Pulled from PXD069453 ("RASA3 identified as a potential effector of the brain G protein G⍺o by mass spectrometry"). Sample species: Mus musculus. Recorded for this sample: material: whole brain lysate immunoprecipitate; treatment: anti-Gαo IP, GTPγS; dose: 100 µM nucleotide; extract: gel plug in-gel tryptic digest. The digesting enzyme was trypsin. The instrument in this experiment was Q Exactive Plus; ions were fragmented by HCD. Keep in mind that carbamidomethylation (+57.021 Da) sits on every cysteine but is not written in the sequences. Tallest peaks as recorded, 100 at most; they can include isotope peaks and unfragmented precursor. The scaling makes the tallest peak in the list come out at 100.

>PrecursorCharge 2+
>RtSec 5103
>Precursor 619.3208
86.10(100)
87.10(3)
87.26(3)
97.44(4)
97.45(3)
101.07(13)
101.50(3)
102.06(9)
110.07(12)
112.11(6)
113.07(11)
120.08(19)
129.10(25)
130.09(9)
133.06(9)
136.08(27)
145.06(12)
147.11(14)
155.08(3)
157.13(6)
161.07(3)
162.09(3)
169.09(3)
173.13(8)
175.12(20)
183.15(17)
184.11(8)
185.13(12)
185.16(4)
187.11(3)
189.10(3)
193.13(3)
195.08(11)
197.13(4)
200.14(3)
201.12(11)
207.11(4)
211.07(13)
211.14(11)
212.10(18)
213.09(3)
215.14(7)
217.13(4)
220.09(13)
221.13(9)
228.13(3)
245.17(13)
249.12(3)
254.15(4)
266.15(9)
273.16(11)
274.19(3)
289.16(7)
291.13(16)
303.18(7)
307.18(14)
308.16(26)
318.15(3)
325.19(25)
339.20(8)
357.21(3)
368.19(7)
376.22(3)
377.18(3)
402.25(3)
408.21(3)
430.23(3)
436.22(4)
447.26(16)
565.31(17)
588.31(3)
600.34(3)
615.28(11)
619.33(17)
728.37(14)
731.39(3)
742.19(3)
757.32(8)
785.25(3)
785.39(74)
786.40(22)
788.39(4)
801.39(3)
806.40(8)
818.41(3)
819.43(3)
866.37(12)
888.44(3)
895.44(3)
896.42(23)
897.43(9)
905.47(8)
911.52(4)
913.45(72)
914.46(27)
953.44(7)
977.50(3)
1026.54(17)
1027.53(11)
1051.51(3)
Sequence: NPLQGYYQVR
Estimated probability: 0.99
Also possible: -
Precursor mass error: +1.6 ppm | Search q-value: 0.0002 | Source protein: Adhesion G protein-coupled receptor L1 (Adgrl1, Q80TR1) | Protein positions: 1427-1436 | Residues whose order the peaks leave open: N1-P2
Peak identities: 86.10 (Imm-L/I), 87.10 (Imm-L/I+i), 101.07 (Imm-Q), 136.08 (Imm-Y), 175.12 (y1), 183.15 (int(PL-CO)), 184.11 (a2), 195.08 (b2-NH3), 200.14 (int(QV-CO)), 211.14 (int(PL)), 212.10 (b2), 228.13 (int(QV)), 274.19 (y2), 307.18 (b3-H2O), 308.16 (b3-NH3), 325.19 (b3), 339.20 (int(PLQ)), 402.25 (y3), 436.22 (b4-NH3), 565.31 (y4), 728.37 (y5), 785.39 (y6), 786.40 (y6+i), 896.42 (y7-NH3), 897.43 (y7-NH3+i), 913.45 (y7), 914.46 (y7+i), 1026.54 (y8)